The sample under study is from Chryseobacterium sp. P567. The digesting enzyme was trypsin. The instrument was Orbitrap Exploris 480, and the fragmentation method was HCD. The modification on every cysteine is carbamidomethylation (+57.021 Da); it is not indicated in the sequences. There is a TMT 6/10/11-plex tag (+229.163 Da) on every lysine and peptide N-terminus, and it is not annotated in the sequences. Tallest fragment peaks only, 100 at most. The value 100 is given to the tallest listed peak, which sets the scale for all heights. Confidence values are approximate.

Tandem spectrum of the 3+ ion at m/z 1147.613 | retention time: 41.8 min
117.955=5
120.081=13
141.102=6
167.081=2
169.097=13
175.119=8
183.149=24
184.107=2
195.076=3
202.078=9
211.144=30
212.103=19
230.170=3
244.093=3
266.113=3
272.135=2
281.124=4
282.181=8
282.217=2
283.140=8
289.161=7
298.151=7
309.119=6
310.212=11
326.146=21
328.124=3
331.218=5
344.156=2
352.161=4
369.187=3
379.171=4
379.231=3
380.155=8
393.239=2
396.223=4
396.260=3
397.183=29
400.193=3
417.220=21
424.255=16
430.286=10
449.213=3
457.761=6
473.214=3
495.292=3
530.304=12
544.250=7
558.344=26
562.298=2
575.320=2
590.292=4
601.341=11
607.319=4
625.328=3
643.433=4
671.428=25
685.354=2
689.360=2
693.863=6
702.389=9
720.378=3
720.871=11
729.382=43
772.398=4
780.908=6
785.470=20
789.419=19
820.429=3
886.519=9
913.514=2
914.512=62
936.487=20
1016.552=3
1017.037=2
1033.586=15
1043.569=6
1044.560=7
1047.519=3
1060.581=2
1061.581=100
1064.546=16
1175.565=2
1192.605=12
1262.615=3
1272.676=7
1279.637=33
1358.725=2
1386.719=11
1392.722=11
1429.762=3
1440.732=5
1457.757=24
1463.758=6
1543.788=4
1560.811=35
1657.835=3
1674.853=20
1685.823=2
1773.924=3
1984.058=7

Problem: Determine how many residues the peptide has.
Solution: Number of residues: 29.

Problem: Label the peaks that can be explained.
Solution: 175.119 [y1] | 289.161 [y2] | 417.220 [y3] | 530.304 [y4] | 601.341 [y5] | 702.389 [y6] | 789.419 [y7] | 936.487 [y8] | 1064.546 [y9] | 1192.605 [y10] | 1279.637 [y11] | 1392.722 [y12] | 1463.758 [y13] | 1560.811 [y14] | 780.908 [y14++] | 1674.853 [y15] | 1773.924 [y16] | 1984.058 [y18] | 331.218 [b1] | 430.286 [b2] | 558.344 [b3] | 671.428 [b4] | 785.470 [b5] | 914.512 [b6] | 1061.581 [b7] | 1272.676 [b9] | 1386.719 [b10] | 1457.757 [b11] | 272.135 [y2-NH3] | 400.193 [y3-NH3] | 772.398 [y7-NH3] | 1047.519 [y9-NH3] | 1262.615 [y11-NH3] | 1543.788 [y14-NH3] | 1657.835 [y15-NH3] | 1043.569 [b7-H2O] | 1044.560 [b7-NH3] | 1440.732 [b11-NH3] | 643.433 [a4] | 886.519 [a6] | 1033.586 [a7] | 1358.725 [a10] | 1429.762 [a11] | 141.102 [int(AP-CO)] | 169.097 [int(AP)] | 183.149 [int(PL-CO)] | 184.107 [int(PN-CO)] | 211.144 [int(PL)] | 212.103 [int(PN)] | 244.093 [int(NE)] | 282.181 [int(APL)] | 283.140 [int(NAP)] | 310.212 [int(PLV)] | 326.146 [int(PNN)] | 344.156 [int(SQQ)] | 396.223 [int(NAPL)] | 397.183 [int(PNNA)] | 424.255 [int(PLVN)] | 473.214 [int(FPNN)] | 607.319 [int(PNNAPL)] | 625.328 [int(PALSQQ)] | 120.081 [imm F] | 230.170 [cleaved tag]

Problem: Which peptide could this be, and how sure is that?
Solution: TVQINEFPNNAPLVNPALSQQFSTAIQNR
Confidence in the match: 0.99

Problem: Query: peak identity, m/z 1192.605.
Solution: The signal at m/z 1192.605 corresponds to y10, namely the last 10 residues (QQFSTAIQNR), charge 1+.